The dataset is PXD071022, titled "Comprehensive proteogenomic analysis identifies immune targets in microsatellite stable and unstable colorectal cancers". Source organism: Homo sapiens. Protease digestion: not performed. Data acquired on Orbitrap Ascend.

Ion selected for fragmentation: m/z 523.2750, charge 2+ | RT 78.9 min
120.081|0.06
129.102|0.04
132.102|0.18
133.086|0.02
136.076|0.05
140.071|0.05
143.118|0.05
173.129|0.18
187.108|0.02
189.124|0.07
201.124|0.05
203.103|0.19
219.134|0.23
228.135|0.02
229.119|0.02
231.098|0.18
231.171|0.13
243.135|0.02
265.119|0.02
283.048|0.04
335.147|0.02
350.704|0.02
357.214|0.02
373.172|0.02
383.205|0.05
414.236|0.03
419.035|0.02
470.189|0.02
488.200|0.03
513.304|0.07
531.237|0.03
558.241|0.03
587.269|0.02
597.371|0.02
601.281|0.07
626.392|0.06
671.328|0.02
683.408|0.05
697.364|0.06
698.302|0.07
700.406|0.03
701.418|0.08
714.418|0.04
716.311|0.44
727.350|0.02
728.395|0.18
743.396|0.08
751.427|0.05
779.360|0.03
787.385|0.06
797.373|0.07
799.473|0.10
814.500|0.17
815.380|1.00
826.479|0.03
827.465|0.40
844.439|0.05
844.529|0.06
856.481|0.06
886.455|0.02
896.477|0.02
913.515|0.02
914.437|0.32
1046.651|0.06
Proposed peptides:
- KEDDLDVVL: confident
PTMs: none | Molecular formula: C45H76N10O18 | Calculated monoisotopic mass: 1044.5339 Da | Precursor mass error: +1.5 ppm | Explained intensity: 38% | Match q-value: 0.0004 | Taxon: Homo sapiens | Neutral mass: 1044.535 Da | Residues the ladder does not order: K1-D3
Marked peaks: 132.102 is y1; 231.171 is y2; 373.172 is b3; 488.200 is b4; 601.281 is b5; 716.311 is b6; 815.380 is b7; 470.189 is b4-18; 698.302 is b6-18; 797.373 is b7-18; 787.385 is a7; 201.124 is int(DL-28); 229.119 is int(DL)